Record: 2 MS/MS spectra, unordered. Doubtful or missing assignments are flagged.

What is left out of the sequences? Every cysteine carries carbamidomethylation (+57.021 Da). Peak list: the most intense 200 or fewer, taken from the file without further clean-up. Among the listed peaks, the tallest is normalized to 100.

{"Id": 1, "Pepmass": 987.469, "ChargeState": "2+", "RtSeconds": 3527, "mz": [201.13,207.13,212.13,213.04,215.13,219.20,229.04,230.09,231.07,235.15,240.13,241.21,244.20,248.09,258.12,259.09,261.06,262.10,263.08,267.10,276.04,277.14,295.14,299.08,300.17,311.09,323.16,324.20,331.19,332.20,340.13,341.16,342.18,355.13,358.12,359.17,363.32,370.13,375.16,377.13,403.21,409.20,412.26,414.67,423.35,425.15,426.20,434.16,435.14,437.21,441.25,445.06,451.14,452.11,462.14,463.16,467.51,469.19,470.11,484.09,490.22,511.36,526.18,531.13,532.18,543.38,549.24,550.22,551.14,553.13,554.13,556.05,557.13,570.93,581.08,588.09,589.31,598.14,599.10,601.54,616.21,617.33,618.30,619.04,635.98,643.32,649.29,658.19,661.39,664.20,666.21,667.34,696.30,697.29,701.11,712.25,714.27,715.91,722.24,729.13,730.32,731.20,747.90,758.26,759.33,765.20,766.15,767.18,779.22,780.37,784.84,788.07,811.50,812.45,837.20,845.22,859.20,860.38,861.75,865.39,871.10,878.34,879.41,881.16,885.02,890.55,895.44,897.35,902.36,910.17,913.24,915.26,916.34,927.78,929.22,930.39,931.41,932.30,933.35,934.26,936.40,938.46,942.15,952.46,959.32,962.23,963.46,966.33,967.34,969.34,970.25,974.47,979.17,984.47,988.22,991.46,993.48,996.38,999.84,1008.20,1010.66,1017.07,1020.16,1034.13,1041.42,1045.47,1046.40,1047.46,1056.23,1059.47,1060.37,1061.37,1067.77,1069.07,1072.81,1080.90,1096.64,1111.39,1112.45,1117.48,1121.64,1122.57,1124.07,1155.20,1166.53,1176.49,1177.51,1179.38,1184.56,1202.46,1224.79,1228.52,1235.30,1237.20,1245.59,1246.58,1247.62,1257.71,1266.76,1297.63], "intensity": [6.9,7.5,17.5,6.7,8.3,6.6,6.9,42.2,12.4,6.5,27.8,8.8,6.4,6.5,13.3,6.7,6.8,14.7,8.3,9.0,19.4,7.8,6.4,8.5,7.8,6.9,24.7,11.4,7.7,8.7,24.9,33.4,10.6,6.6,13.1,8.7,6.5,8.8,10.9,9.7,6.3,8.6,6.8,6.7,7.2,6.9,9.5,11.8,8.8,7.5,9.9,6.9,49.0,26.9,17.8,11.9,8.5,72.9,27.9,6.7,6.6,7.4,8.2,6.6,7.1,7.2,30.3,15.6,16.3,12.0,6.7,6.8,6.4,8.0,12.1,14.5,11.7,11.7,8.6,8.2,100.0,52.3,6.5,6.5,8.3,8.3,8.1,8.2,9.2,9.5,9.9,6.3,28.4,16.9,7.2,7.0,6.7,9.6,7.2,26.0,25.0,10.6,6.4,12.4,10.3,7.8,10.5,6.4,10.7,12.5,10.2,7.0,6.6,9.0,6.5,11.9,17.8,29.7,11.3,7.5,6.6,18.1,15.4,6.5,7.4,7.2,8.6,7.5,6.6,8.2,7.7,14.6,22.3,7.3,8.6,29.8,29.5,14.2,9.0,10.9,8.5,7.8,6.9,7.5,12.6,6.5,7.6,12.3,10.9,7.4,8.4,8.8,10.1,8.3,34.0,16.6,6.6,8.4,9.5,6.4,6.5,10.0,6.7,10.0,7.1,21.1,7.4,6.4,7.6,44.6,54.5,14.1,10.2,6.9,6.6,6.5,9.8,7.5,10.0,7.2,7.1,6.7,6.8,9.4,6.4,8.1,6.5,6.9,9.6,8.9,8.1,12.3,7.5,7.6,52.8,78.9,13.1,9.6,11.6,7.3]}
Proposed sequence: [Gln->pyro-Glu]-QQTQFLWEAYFSSVEK, probability 0.99
Elemental formula: C93H128N20O28
Bonds covered: 12 of 15
Observed mass: 1972.923 Da
Peak annotations:
276.04	y2+
375.16	y3+
462.14	y4+
549.24	y5+
696.30	y6+
930.39	y8+
1059.47	y9+
1245.59	y10+
240.13	b2+
341.16	b3+
469.19	b4+
616.21	b5+
258.12	y2-H2O+
358.12	y3-NH3+
532.18	y5-NH3+
1041.42	y9-H2O+
1228.52	y10-NH3+
323.16	b3-H2O+
451.14	b4-H2O+
598.14	b5-H2O+
712.25	b6-NH3+
897.35	b7-H2O+
212.13	a2+
470.11	b4+ M+1
617.33	b5+ M+1
697.29	y6+ M+1

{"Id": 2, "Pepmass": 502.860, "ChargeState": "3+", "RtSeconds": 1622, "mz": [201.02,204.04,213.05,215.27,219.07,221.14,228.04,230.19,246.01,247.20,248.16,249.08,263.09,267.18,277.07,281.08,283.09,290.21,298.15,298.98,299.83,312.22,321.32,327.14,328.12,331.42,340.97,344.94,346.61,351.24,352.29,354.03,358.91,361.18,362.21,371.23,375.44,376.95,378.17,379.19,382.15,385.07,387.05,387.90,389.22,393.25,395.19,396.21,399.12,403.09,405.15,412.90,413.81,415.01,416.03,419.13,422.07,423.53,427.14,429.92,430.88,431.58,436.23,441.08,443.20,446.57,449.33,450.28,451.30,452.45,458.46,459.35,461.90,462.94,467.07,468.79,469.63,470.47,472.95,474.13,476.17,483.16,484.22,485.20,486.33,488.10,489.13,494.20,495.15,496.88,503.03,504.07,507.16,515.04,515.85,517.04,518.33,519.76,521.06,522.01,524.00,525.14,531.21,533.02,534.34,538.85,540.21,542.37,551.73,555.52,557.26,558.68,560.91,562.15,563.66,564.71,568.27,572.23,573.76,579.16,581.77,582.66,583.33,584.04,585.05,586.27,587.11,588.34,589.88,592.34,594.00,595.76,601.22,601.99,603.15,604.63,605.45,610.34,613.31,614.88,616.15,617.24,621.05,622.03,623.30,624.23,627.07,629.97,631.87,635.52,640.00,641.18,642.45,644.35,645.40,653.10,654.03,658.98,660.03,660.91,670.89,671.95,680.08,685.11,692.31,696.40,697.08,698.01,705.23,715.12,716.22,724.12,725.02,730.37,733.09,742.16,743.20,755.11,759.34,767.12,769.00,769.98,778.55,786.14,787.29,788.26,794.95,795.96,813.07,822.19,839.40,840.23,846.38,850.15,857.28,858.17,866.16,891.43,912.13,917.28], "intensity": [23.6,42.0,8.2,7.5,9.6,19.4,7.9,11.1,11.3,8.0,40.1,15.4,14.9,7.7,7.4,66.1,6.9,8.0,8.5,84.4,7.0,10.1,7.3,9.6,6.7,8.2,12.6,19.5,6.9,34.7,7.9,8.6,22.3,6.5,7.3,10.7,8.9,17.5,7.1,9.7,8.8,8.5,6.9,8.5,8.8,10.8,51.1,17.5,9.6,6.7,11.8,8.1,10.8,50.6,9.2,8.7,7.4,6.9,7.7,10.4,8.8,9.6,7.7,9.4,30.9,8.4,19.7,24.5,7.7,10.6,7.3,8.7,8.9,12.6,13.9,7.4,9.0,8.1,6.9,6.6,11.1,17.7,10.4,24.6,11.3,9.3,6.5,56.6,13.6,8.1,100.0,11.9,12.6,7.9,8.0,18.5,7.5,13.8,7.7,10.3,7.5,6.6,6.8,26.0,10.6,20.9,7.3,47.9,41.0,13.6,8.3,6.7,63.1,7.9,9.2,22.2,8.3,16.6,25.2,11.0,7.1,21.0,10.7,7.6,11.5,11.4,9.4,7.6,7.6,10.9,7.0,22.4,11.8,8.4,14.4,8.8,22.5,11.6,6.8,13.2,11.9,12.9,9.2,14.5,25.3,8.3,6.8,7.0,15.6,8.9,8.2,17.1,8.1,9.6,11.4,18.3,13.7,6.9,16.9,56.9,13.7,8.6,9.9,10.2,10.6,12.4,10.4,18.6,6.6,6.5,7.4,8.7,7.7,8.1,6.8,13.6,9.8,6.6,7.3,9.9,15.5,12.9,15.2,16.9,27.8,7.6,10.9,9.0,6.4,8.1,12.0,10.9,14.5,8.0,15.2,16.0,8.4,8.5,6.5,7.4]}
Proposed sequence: none found
Observed mass: 1505.558 Da

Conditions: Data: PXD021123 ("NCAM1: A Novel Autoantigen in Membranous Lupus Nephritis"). Sample organism: Homo sapiens. enzyme=trypsin. Instrument: Orbitrap Fusion Lumos, HCD. The fragment scans are low resolution (about ±0.5 m/z).